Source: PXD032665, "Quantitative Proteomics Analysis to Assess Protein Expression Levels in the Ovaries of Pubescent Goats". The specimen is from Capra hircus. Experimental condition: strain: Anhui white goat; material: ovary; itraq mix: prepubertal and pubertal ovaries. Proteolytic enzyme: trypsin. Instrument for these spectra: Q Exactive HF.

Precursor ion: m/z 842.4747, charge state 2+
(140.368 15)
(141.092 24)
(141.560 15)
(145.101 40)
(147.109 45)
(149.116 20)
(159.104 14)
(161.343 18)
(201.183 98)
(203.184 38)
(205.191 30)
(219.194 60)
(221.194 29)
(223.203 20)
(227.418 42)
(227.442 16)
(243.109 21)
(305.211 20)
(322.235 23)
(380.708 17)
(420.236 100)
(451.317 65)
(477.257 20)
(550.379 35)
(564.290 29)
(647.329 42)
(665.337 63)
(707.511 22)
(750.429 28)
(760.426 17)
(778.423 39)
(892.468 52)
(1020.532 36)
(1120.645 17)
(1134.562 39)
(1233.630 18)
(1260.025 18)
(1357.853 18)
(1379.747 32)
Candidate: (+304.21)-DGSTINQNVK(+304.21)
Conf.: high
Formula: C57[13C]14H122N20[15N]2O24
Theoretical neutral mass: 1682.9413 Da
Precursor error: -3.8 ppm
Bond coverage: 9 of 9
Termini: one end was not made by the enzyme
Peaks accounted for:
y1	451.317
y2	550.379
y7	1120.645
b1	420.236
b2	477.257
b3	564.290
b4	665.337
b5	778.423
b6	892.468
b7	1020.532
b8	1134.562
b9	1233.630
b4-H2O	647.329
a5	750.429
int NQ	243.109
intact tag	305.211